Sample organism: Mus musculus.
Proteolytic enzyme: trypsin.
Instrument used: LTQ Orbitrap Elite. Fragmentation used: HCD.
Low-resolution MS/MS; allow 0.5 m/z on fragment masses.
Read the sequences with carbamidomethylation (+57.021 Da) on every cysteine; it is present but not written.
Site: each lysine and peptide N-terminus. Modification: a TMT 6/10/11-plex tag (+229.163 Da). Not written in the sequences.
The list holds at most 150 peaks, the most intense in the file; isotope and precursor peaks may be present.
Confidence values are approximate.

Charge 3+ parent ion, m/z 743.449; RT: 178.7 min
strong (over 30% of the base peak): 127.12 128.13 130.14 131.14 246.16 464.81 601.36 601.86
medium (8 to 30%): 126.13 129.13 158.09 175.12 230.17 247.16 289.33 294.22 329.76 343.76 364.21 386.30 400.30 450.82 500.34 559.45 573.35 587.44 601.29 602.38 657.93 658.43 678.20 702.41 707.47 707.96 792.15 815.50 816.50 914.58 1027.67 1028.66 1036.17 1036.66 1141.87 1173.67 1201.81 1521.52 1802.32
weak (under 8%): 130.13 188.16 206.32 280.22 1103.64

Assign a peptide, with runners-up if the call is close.
KVIEASDIVLEVLDAR
Estimated confidence: 99%
Not ruled out: none

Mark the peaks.
175.12 is y1; 246.16 is y2; 573.35 is y5; 702.41 is y6; 815.50 is y7; 914.58 is y8; 1027.67 is y9; 587.44 is b1; 294.22 is b1²⁺; 343.76 is b2²⁺; 400.30 is b3²⁺; 464.81 is b4²⁺; 500.34 is b5²⁺; 1201.81 is b7; 601.36 is b7²⁺; 657.93 is b8²⁺; 707.47 is b9²⁺; 158.09 is y1-NH3; 559.45 is a1; 1173.67 is a7; 816.50 is y7 iso1; 1028.66 is y9 iso1

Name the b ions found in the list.
b1, b2, b3, b4, b5, b7, b8 and b9.

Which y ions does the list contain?
y1, y2, y5, y6, y7, y8 and y9.

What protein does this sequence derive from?
Guanine nucleotide-binding protein-like 3 (Gnl3, Q8CI11), residues 134 to 149.